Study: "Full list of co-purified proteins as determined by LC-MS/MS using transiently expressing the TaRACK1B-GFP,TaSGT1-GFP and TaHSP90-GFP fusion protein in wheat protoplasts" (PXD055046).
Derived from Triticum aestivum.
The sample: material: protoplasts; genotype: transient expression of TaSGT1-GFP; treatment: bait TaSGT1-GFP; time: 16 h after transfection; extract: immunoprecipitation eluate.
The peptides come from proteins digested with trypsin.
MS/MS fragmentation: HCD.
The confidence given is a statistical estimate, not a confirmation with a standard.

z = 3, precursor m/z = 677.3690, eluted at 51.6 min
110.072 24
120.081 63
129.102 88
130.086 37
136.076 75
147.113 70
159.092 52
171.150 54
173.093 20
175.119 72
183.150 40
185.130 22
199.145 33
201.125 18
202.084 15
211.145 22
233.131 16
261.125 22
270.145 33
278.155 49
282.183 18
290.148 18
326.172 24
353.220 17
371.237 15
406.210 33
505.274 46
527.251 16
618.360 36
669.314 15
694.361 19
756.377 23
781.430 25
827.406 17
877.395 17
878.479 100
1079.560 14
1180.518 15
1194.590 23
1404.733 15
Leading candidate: VVTAIAAPIDNSPYIVSGSR, near certain, 99%
Modified residues: none; Monoisotopic mass: 2029.0844 Da; Precursor mass error: +0.4 ppm; Intensity explained: 61%; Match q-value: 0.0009; Neutral mass: 2029.085 Da; Specificity: one end was not made by the enzyme
Labelled peaks: 136.076 = Y immonium; 171.150 = a2; 173.093 = int. TA; 175.119 = y1; 183.150 = int. PI-CO; 185.130 = int. AI; 199.145 = b2; 201.125 = int. VT; 202.084 = int. NS; 211.145 = int. PI; 233.131 = int. PY-CO; 261.125 = int. PY; 282.183 = b3-H2O; 326.172 = int. PID; 353.220 = b4-H2O; 371.237 = b4; 406.210 = y4; 505.274 = y5; 527.251 = int. PIDNS; 618.360 = y6; 694.361 = y13-NH3^2+; 781.430 = y7; 878.479 = y8; 1079.560 = y10; 1194.590 = y11; 1404.733 = y13